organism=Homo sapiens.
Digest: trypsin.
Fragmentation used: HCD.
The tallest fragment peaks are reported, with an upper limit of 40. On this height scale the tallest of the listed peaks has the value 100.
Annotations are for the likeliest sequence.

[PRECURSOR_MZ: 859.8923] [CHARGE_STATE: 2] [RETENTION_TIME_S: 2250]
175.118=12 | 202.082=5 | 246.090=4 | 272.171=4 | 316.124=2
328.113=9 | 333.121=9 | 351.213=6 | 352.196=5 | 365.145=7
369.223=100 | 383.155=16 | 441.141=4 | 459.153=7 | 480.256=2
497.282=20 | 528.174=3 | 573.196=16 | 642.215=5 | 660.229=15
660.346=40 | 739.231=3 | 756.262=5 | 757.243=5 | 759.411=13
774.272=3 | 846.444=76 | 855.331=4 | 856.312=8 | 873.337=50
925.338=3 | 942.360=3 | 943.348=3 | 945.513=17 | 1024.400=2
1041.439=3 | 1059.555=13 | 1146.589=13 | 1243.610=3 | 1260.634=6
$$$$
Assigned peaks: y1 +R 175.118 | y2 +P 272.171 | y3 +P 369.223 | y4 +Q 497.282 | y5 +Y 660.346 | y6 +V 759.411 | y7 +S 846.444 | y8 +V 945.513 | y9 +N 1059.555 | y10 +S 1146.589 | y11 +N 1260.634 | b3 +[Gln->pyro-Glu]-QES 328.113 | b4 +M 459.153 | b5 +N 573.196 | b6 +S 660.229 | b7 +N 774.272 | b8 +V 873.337 | y3-H2O 351.213 | y3-NH3 352.196 | y4-NH3 480.256 | y11-NH3 1243.610 | b4-H2O 441.141 | b6-H2O 642.215 | b7-H2O 756.262 | b7-NH3 757.243 | b8-H2O 855.331 | b8-NH3 856.312 | b9-H2O 942.360 | b9-NH3 943.348 | internal NS 202.082 | internal MN 246.090 | internal NSN 316.124 | internal SMN 333.121
Best hit: [Gln->pyro-Glu]-QESMNSNVSVYQPPR
Assignment confidence: secure, 99%
Next best: none
Modifications: cyclisation to pyroglutamate on the N-terminus
Elemental formula: C72H111N21O26S
Theoretical neutral mass: 1717.7730 Da
Precursor error: -1.7 ppm
Matched intensity: 93%
Bonds covered: 12 of 14
Protein match: Intercellular adhesion molecule 2 (ICAM2, P13598)
Location: 99-113
Observed mass: 1717.770 Da
Stretches of unproven order: Q1-S3